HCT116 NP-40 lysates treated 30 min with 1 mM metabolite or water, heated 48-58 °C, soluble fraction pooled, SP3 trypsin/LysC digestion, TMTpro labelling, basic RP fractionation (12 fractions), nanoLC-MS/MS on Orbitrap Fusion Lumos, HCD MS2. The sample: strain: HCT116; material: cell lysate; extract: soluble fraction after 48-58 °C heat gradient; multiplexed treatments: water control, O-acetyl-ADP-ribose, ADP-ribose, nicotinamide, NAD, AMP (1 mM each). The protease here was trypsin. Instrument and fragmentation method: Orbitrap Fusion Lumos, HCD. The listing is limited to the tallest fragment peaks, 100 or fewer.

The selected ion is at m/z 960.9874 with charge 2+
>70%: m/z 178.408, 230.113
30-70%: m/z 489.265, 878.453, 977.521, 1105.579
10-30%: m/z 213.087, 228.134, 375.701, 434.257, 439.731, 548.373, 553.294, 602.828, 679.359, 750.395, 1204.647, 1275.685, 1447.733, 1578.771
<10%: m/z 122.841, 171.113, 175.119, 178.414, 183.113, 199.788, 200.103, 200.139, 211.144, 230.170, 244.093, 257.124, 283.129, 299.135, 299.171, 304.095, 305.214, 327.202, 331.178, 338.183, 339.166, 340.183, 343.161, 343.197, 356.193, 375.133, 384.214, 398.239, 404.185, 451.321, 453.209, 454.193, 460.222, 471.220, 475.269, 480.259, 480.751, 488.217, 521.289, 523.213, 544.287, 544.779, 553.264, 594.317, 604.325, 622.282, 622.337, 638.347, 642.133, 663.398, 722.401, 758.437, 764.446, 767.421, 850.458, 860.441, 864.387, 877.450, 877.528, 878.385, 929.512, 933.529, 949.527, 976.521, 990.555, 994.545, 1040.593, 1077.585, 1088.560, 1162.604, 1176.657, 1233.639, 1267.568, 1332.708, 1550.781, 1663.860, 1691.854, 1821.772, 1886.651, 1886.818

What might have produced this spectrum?
[TMTpro]-ESTGAQVQVAGDMLPN
Confidence: 99%

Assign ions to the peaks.
171.113,int(VA)
200.103,int(AQ)
200.139,int(QV-CO)
211.144,int(LP)
213.087,y2-NH3
228.134,int(QV)
230.113,y2
244.093,int(AGD)
257.124,int(GAQ)
299.171,int(AQV)
304.095,int(GDM)
305.214,whole tag
327.202,int(VQV)
343.161,int(VAGD)
343.197,y3
356.193,int(QVQ)
375.133,int(AGDM)
398.239,int(VQVA)
434.257,b1
521.289,b2
604.325,b3-H2O
622.337,b3
679.359,b4
722.401,a5
750.395,b5
850.458,a6
860.441,b6-H2O
878.453,b6
949.527,a7
977.521,b7
1077.585,a8
1088.560,b8-NH3
1105.579,b8
1176.657,a9
1204.647,b9
1275.685,b10
1332.708,b11
1447.733,b12
1550.781,a13
1578.771,b13
1663.860,a14
1691.854,b14

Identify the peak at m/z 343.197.
The annotation at m/z 343.197 is y3, which stands for the last 3 residues (LPN), charge 1+.